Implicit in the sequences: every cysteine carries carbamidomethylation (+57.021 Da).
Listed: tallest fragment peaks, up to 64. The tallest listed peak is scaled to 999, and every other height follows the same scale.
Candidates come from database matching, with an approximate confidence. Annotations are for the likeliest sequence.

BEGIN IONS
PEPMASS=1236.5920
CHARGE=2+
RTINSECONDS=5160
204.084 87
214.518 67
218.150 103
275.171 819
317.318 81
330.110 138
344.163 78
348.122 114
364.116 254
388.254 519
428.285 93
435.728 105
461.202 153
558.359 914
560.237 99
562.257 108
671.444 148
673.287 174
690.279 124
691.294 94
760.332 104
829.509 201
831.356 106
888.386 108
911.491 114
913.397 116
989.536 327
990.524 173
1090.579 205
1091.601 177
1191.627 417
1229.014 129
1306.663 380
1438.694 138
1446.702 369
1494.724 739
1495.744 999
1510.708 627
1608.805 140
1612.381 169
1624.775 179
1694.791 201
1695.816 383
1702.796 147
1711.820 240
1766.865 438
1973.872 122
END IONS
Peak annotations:
mz,ion
218.150,y2 +AK
275.171,y3 +G
388.254,y4 +I
558.359,y6 +GL
671.444,y7 +L
829.509,y9 +GT
989.536,y10 +C
1090.579,y11 +T
1191.627,y12 +T
1306.663,y13 +D
1510.708,y15 +GM(ox)
348.122,b3 +DTM
461.202,b4 +L
562.257,b5 +T
691.294,b6 +E
330.110,b3-H2O
673.287,b6-H2O
831.356,b8-H2O
364.116,int(M(ox)DT)
Possible sequences:
* DTMLTEASLGM(ox)DTTCGTLGLIGAK, probability 99%
Modifications: oxidation on M11
Molecular formula: C101H174N26O39S3
Calculated monoisotopic mass: 2471.1594 Da
Backbone bonds with an ion: 15 of 23
Protein's organism: Sordaria macrospora
Observed mass: 2471.169 Da
Order not shown by the fragments: D1-M3, A7-L9, G10-M11, G16-T17, G19-L20, A23-K24

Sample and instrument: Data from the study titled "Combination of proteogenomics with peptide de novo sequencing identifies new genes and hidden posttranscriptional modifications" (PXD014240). The sample was prepared from Sordaria macrospora. Experimental condition: strain: R19027 (wild type); genotype: wild type; genome: PRJNA391581; material: mycelium; time: 7 days; medium: BMM liquid medium; method: trypsin digestion, pH 8. Digestion of the proteins employed trypsin.